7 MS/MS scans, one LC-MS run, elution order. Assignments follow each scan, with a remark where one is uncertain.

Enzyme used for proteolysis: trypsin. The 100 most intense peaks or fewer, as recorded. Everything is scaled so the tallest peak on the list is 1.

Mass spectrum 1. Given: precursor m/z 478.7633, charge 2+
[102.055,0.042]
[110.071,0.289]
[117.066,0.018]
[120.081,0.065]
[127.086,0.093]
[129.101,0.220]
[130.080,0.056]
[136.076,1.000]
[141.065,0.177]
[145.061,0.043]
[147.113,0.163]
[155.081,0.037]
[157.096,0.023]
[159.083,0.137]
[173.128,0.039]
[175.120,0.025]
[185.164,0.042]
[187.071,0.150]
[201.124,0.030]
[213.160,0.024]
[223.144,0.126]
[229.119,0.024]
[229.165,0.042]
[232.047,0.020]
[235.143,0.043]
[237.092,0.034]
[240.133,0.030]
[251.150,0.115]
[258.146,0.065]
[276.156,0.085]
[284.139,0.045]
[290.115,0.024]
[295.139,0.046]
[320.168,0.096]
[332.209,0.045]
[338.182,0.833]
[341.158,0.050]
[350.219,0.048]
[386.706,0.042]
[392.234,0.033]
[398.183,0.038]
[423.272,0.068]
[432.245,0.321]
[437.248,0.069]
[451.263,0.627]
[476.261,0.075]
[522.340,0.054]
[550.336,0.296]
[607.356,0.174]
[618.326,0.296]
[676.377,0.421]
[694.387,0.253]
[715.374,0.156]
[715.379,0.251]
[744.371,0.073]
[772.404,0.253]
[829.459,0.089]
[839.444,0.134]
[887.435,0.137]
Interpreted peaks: no assignments
Proposed peptide: unidentified

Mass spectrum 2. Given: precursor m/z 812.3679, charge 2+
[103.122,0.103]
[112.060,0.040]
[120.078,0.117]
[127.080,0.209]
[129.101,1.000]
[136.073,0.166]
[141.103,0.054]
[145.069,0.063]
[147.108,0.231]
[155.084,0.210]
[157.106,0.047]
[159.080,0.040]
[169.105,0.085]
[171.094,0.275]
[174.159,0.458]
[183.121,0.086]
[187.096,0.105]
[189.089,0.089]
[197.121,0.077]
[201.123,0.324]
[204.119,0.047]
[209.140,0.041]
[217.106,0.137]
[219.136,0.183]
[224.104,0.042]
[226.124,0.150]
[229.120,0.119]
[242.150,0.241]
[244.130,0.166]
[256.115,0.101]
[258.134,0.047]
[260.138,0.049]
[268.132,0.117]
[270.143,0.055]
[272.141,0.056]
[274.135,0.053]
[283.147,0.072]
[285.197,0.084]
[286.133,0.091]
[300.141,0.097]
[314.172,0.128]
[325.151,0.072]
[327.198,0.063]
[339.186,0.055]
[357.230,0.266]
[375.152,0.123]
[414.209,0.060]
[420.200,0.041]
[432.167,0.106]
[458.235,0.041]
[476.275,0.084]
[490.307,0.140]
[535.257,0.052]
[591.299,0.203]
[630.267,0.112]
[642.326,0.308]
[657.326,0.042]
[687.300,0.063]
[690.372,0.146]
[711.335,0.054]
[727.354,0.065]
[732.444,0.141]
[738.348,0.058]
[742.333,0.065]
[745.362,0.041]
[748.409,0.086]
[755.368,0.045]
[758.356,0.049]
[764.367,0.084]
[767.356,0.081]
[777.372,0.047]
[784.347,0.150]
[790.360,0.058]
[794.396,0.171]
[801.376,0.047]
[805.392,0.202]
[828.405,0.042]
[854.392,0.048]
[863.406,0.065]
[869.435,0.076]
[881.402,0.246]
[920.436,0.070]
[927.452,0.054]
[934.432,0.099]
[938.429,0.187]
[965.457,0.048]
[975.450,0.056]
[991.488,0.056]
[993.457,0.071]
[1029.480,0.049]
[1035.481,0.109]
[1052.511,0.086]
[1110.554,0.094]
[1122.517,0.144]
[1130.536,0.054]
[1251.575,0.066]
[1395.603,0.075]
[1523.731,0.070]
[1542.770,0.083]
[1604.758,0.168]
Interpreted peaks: no assignments
Proposed peptide: not identified

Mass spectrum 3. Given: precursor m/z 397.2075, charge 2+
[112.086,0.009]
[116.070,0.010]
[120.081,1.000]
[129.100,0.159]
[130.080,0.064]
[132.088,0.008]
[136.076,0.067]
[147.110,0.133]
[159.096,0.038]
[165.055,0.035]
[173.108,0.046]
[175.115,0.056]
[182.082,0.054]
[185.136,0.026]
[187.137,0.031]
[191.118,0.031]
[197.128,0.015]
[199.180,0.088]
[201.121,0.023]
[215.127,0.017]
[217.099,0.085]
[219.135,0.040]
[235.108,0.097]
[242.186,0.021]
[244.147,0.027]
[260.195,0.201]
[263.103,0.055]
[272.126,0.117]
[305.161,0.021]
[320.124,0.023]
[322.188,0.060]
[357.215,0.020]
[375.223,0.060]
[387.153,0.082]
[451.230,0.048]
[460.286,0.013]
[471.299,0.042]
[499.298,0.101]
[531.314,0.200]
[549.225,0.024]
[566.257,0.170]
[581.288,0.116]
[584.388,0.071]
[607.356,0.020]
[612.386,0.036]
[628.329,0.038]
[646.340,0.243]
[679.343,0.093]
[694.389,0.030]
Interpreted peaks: 260.195 -> y2 | 375.223 -> y3 | 531.314 -> y5 | 646.340 -> y6 | 263.103 -> b2 | 320.124 -> b3 | 242.186 -> y2-H2O | 357.215 -> y3-H2O | 628.329 -> y6-H2O | 235.108 -> a2 | 272.126 -> internal DGV | 387.153 -> internal DGVD | 120.081 -> imm(F)
Proposed peptide: FDGVDLK [85%]; else something unlisted [15%]
Modifications: none
Bonds covered: 5 of 6
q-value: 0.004

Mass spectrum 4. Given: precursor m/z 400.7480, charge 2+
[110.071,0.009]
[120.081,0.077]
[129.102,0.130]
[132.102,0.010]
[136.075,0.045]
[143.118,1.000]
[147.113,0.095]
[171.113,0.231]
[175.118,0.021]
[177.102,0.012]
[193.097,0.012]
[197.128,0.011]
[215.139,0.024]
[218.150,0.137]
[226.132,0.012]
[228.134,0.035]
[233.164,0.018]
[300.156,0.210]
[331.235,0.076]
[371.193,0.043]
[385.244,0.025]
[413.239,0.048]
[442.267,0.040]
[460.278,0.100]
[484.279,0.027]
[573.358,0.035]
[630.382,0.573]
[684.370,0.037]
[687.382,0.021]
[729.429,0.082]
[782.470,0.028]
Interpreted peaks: 147.113 -> y1 | 218.150 -> y2 | 331.235 -> y3 | 460.278 -> y4 | 573.358 -> y5 | 630.382 -> y6 | 171.113 -> b2 | 228.134 -> b3 | 129.102 -> y1-H2O | 442.267 -> y4-H2O | 143.118 -> a2 | 300.156 -> internal GIE | 413.239 -> internal LGIE
Proposed peptide: GLGIEIAK [95%]
Modifications: none
Bonds covered: 6 of 7
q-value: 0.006

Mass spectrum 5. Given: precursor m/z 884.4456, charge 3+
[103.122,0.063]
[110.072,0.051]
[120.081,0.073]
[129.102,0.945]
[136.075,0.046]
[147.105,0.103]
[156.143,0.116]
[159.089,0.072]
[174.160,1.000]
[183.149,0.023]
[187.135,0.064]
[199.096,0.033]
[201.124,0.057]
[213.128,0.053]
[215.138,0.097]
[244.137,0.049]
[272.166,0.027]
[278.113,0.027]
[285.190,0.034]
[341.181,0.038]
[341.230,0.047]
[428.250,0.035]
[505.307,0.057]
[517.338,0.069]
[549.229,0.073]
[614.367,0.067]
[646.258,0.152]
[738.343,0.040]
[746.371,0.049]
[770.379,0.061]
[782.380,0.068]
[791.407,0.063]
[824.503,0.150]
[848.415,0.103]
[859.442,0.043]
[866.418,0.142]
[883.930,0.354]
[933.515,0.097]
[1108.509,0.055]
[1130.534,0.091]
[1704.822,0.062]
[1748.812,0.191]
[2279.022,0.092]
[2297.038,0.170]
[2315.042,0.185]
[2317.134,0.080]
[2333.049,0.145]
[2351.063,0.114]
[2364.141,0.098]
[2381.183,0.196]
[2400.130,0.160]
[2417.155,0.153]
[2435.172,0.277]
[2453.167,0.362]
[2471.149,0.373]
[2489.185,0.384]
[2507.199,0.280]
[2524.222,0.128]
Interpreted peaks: no assignments
Proposed peptide: none found

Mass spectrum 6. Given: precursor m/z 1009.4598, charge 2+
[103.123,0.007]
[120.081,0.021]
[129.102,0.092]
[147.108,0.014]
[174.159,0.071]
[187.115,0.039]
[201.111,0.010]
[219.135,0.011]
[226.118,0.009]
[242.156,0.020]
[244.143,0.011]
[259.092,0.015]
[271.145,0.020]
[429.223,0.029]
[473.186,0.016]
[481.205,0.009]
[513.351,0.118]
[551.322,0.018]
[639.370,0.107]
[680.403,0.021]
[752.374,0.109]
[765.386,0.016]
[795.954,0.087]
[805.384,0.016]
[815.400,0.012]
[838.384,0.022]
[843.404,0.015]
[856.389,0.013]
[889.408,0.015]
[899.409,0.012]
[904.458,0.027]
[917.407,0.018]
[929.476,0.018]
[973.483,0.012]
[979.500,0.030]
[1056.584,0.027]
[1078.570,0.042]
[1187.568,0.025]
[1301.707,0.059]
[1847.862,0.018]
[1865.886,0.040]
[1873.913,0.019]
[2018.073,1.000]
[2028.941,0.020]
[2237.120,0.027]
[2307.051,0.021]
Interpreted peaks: no assignments
Proposed peptide: no confident match

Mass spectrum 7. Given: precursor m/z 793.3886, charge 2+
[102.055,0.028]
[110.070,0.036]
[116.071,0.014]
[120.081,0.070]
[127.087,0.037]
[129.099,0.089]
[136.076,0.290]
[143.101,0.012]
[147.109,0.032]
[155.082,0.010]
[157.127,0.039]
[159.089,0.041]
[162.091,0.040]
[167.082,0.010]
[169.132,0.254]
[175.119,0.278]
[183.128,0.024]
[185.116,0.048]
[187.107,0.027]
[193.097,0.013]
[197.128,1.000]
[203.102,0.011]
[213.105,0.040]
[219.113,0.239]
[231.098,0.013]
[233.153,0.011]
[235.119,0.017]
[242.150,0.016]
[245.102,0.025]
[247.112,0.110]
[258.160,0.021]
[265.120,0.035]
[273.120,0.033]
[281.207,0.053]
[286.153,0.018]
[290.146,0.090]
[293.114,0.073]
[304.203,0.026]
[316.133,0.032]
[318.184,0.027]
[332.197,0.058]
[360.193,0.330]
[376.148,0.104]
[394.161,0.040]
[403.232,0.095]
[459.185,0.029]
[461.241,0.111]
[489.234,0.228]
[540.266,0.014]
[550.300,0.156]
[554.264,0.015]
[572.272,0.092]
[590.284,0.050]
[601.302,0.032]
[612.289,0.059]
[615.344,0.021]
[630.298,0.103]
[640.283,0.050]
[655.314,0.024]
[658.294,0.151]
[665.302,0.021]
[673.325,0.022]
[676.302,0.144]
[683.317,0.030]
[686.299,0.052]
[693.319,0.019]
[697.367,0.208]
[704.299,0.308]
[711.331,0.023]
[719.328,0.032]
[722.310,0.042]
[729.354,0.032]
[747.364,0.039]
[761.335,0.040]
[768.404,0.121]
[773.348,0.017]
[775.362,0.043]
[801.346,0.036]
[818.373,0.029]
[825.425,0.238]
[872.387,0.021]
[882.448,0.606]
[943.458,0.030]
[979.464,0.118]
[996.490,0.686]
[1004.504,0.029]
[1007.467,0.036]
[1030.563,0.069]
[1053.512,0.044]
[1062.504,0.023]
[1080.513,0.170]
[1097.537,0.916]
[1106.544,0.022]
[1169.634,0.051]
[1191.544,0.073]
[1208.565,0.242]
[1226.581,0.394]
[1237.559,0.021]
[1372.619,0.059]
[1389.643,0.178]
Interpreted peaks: no assignments
Proposed peptide: unidentified